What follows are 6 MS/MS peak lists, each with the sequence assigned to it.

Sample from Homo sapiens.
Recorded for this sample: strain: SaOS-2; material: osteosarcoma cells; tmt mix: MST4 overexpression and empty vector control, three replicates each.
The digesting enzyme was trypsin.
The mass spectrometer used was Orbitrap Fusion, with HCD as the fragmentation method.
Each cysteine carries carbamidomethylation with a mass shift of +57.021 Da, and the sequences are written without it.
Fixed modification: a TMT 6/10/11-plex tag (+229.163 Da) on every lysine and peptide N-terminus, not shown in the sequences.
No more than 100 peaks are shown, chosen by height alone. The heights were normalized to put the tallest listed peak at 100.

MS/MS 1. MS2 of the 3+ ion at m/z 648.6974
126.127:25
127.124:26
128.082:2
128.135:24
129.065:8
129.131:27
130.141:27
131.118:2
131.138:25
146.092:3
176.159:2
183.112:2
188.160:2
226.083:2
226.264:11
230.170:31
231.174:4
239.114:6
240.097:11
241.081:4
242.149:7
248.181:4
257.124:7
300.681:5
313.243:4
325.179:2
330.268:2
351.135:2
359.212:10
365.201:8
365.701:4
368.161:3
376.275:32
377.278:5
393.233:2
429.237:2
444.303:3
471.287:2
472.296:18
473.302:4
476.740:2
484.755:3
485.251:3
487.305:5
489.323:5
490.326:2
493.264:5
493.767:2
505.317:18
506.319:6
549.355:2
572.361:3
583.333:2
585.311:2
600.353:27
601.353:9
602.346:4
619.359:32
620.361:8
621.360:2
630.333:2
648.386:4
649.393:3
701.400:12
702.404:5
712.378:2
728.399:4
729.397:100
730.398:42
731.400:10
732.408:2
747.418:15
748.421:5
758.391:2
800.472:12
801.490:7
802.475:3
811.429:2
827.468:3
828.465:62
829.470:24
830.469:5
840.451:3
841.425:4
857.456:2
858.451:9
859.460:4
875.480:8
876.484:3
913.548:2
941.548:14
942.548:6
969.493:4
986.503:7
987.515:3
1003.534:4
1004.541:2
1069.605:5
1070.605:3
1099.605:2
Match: ELQEVIQQQNEK [99%]
Labelled peaks:
reporter ion: 126.127
reporter ion: 127.124
reporter ion: 128.135
reporter ion: 129.131
reporter ion: 130.141
reporter ion: 131.138
tag ion: 230.170
tag ion 13C: 231.174
int. LQ: 242.149
int. QQ: 257.124
b1: 359.212
y1: 376.275
y1 13C: 377.278
y5-H2O++: 429.237
a2: 444.303
b2: 472.296
b2 13C: 473.302
y2-H2O: 487.305
y6-H2O++: 493.264
y6-H2O++ 13C: 493.767
y2: 505.317
y2 13C: 506.319
a3: 572.361
b3-NH3: 583.333
b3: 600.353
y3-H2O: 601.353
y3: 619.359
y3 13C: 620.361
y3 13C2: 621.360
a4: 701.400
a4 13C: 702.404
b4: 729.397
b4 13C: 730.398
b4 13C2: 731.400
b4 13C3: 732.408
y4: 747.418
y4 13C: 748.421
a5: 800.472
b5: 828.465
b5 13C: 829.470
b5 13C2: 830.469
y5-NH3: 858.451
y5-NH3 13C: 859.460
y5: 875.480
y5 13C: 876.484
a6: 913.548
b6: 941.548
b6 13C: 942.548
y6-NH3: 986.503
y6-NH3 13C: 987.515
y6: 1003.534
y6 13C: 1004.541
b7: 1069.605
b7 13C: 1070.605

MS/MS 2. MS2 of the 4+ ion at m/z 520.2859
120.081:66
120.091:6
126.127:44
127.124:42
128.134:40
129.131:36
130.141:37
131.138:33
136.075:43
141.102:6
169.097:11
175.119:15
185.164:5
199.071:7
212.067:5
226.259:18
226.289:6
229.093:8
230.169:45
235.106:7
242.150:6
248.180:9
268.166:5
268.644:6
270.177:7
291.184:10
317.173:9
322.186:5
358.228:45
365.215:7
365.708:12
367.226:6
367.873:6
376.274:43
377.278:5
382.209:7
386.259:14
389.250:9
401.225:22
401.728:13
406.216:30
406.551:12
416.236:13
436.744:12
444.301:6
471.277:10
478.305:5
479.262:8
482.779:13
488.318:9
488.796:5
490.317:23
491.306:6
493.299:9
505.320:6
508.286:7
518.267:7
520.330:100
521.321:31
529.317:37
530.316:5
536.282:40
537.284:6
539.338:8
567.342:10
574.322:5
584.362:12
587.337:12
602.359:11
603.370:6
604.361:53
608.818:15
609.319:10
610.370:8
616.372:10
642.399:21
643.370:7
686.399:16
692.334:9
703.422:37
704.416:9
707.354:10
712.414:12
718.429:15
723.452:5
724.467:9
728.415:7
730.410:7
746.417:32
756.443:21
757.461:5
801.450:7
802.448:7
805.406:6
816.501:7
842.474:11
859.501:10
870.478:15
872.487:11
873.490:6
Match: HTVYAALQDFSQVTLR [99%]
Labelled peaks:
F immonium: 120.081
reporter ion: 126.127
reporter ion: 127.124
reporter ion: 128.134
reporter ion: 129.131
reporter ion: 130.141
reporter ion: 131.138
Y immonium: 136.075
y1: 175.119
tag ion: 230.169
b4++: 365.708
b1: 367.226
y3: 389.250
b5++: 401.225
b5++ 13C: 401.728
b6++: 436.744
y4: 488.318
b3: 567.342
y5: 616.372
y6: 703.422
b4: 730.410
b5: 801.450
b5 13C: 802.448
b6: 872.487
b6 13C: 873.490

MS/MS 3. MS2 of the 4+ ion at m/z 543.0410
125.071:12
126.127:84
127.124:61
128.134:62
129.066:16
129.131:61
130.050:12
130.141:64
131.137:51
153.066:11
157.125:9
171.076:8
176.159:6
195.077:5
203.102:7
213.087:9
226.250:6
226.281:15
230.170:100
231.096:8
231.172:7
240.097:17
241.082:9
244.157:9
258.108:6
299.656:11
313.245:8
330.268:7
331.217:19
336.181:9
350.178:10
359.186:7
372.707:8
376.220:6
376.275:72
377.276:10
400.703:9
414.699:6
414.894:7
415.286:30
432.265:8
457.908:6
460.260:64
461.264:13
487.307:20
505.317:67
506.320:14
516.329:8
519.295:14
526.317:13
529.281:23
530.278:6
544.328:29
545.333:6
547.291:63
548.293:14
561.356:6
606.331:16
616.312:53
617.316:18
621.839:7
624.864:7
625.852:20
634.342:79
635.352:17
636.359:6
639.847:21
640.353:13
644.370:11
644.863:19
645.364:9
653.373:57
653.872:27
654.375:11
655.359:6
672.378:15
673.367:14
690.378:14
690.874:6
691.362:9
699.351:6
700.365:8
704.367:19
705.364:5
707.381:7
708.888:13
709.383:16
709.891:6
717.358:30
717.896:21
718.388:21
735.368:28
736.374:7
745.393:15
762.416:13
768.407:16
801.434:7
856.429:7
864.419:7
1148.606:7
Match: TESSTEGKEQEEK [99%]
Labelled peaks:
reporter ion: 126.127
reporter ion: 127.124
reporter ion: 128.134
reporter ion: 129.131
reporter ion: 130.141
reporter ion: 131.137
int. TE-CO: 203.102
int. TE-H2O: 213.087
tag ion: 230.170
int. TE: 231.096
tag ion 13C: 231.172
int. EQ-H2O: 240.097
y2-H2O++: 244.157
int. EQ: 258.108
b1: 331.217
y4-H2O++: 372.707
y1: 376.275
y1 13C: 377.276
int. GK: 415.286
a2: 432.265
b2: 460.260
b2 13C: 461.264
y2-H2O: 487.307
y2: 505.317
y2 13C: 506.320
a3: 519.295
int. EGK-H2O: 526.317
b3-H2O: 529.281
int. EGK: 544.328
int. EGK 13C: 545.333
b3: 547.291
b3 13C: 548.293
b4-H2O: 616.312
b4-H2O 13C: 617.316
y6++: 624.864
b8++: 639.847
b8++ 13C: 640.353
y7-H2O++: 644.370
y7-NH3++: 644.863
y7-NH3++ 13C: 645.364
y7++: 653.373
y7++ 13C: 653.872
y7++ 13C2: 654.375
int. EGKE: 673.367
b9++: 704.367
a5: 707.381
y8-H2O++: 708.888
y8-NH3++: 709.383
b5-H2O: 717.358
y8++: 717.896
b5: 735.368
b5 13C: 736.374
y4-NH3: 745.393
y4: 762.416
b10++: 768.407
b6: 864.419

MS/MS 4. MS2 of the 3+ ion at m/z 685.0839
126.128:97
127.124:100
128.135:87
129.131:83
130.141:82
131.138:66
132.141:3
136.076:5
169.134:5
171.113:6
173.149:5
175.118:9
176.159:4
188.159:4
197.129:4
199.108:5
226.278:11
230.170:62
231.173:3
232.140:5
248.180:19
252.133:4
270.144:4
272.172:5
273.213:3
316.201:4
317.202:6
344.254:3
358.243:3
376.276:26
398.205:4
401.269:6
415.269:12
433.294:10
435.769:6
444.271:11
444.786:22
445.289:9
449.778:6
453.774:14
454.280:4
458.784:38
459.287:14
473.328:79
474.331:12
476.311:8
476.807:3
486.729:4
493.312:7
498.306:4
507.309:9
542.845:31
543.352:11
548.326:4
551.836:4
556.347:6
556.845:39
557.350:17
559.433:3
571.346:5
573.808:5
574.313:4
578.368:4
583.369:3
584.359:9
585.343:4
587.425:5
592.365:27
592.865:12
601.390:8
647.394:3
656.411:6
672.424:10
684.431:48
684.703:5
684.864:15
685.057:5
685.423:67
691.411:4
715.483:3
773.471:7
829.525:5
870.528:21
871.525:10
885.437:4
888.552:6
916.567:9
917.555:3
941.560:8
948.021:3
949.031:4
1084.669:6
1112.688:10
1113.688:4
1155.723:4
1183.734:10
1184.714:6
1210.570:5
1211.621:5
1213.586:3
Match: KQNSPVAPTAQPK [99%]
Labelled peaks:
reporter ion: 126.128
reporter ion: 127.124
reporter ion: 128.135
reporter ion: 129.131
reporter ion: 130.141
reporter ion: 131.138
reporter ion 13C: 132.141
int. PV-CO: 169.134
int. VA: 171.113
int. PV: 197.129
int. PT: 199.108
tag ion: 230.170
tag ion 13C: 231.173
int. APT-H2O: 252.133
int. APT: 270.144
b2++: 358.243
y1: 376.276
int. NSPV: 398.205
b3++: 415.269
y6++: 435.769
b4-H2O++: 449.778
b4++: 458.784
b4++ 13C: 459.287
y2: 473.328
y2 13C: 474.331
b5-H2O++: 498.306
b5++: 507.309
b6-NH3++: 548.326
b6++: 556.845
b6++ 13C: 557.350
a1: 559.433
b7-H2O++: 583.369
y3-NH3: 584.359
b1: 587.425
b7++: 592.365
b7++ 13C: 592.865
y3: 601.390
y4: 672.424
b9++: 691.411
b2: 715.483
y5: 773.471
b3: 829.525
y6: 870.528
y6 13C: 871.525
b4: 916.567
y7: 941.560
b6: 1112.688
b6 13C: 1113.688
a7: 1155.723
b7: 1183.734

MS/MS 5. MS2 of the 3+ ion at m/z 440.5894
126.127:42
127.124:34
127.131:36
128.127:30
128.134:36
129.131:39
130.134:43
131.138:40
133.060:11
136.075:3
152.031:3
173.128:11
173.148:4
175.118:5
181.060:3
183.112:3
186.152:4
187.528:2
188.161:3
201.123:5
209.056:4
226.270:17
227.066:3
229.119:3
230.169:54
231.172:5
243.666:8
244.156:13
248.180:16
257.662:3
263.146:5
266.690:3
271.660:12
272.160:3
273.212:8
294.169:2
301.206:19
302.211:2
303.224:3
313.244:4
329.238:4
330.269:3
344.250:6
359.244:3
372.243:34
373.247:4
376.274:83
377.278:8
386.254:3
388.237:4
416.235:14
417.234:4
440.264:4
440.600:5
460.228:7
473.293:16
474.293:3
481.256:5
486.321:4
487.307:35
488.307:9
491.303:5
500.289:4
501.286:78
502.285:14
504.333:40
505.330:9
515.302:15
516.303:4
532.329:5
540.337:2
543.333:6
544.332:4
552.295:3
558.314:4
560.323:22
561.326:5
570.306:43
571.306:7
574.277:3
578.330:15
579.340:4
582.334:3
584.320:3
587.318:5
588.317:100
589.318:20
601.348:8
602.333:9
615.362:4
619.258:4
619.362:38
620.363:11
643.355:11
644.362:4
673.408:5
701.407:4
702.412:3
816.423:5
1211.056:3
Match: AAESIDQK [99%]
Labelled peaks:
reporter ion: 126.127
reporter ion: 127.124
reporter ion: 127.131
reporter ion: 128.127
reporter ion: 128.134
reporter ion: 129.131
reporter ion: 130.134
reporter ion: 131.138
int. SI-CO: 173.128
int. SI-H2O: 183.112
int. SI: 201.123
int. ID: 229.119
tag ion: 230.169
tag ion 13C: 231.172
y2-NH3++: 244.156
a1: 273.212
b1: 301.206
b1 13C: 302.211
a2: 344.250
y1-NH3: 359.244
b2: 372.243
b2 13C: 373.247
y1: 376.274
y1 13C: 377.278
a3: 473.293
a3 13C: 474.293
y2-H2O: 486.321
y2-NH3: 487.307
y2-NH3 13C: 488.307
b3: 501.286
b3 13C: 502.285
y2: 504.333
a4: 560.323
a4 13C: 561.326
b4-H2O: 570.306
b4-H2O 13C: 571.306
b4: 588.317
b4 13C: 589.318
y3-H2O: 601.348
y3-NH3: 602.333
y3: 619.362
y3 13C: 620.363
a5: 673.408
b5: 701.407
b5 13C: 702.412
b6: 816.423

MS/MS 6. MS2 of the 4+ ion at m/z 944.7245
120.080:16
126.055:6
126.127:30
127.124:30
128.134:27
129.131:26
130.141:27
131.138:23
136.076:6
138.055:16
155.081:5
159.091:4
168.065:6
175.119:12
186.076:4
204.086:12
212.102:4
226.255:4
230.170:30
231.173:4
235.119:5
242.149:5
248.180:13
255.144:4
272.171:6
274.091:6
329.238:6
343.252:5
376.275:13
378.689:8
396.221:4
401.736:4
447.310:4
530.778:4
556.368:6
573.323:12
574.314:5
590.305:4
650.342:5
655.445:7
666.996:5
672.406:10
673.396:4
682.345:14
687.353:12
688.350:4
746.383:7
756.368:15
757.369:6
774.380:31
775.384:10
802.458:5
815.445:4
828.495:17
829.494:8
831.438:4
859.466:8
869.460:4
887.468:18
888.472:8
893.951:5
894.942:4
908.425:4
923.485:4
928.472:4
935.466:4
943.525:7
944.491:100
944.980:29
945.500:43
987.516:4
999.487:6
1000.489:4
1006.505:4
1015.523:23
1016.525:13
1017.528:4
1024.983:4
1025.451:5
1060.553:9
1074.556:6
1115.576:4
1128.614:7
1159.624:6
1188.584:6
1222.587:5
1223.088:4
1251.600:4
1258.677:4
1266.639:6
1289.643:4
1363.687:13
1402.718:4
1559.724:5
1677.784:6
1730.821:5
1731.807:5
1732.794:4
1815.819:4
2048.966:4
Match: LDDNSIQLFGPGIQPHHCDLTNMDGVVTVTPR [99%]
Labelled peaks:
F immonium: 120.080
reporter ion: 126.127
reporter ion: 127.124
reporter ion: 128.134
reporter ion: 129.131
reporter ion: 130.141
reporter ion: 131.138
y1: 175.119
int. GPG: 212.102
tag ion: 230.170
tag ion 13C: 231.173
y2-NH3: 255.144
y2: 272.171
b1: 343.252
int. PGIQ: 396.221
y5: 573.323
y6: 672.406
b4: 687.353
b4 13C: 688.350
a5: 746.383
b5-H2O: 756.368
b5-H2O 13C: 757.369
b5: 774.380
b5 13C: 775.384
y8: 828.495
y8 13C: 829.494
a6: 859.466
b6-H2O: 869.460
b6: 887.468
b6 13C: 888.472
b7: 1015.523
b7 13C: 1016.525
b7 13C2: 1017.528
y18++: 1024.983
y10: 1074.556
b8: 1128.614
y11: 1188.584
y22++: 1222.587
y22++ 13C: 1223.088
y12: 1289.643
y13: 1402.718
y15: 1677.784
y18: 2048.966